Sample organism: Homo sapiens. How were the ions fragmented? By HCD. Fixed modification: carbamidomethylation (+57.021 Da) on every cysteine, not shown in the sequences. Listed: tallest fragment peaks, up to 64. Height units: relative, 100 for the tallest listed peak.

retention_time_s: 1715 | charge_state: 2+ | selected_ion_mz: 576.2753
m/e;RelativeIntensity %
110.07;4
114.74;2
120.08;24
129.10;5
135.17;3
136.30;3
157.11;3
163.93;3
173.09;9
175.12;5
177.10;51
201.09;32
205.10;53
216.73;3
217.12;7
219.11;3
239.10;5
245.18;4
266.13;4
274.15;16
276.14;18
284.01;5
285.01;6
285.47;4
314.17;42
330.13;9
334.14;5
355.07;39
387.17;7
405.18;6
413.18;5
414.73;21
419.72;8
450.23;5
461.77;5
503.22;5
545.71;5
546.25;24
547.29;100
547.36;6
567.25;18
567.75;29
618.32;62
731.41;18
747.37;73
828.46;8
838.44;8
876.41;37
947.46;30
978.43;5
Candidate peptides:
1) GFAEEAPSTSR, probability 0.99
Modifications: none; Molecular formula: C48H74N14O19; Error: +9.2 ppm; Source protein: Non-structural maintenance of chromosomes element 3 homolog (NSMCE3, Q96MG7); Residues: 42-52; Order taken from the database: G1-F2, S8-S10
Annotation: y5 (547.29) | y7 (747.37) | y6 (618.32) | b2 (205.10) | a2 (177.10) | y8 (876.41) | int. AE (201.09) | y9 (947.46) | imm. F (120.08) | b3 (276.14) | y5++ (274.15) | int. AE-CO (173.09) | int. AEE (330.13) | b4-H2O (387.17) | b4 (405.18) | y4 (450.23) | y1 (175.12) | int. FA (219.11) | y1-H2O (157.11)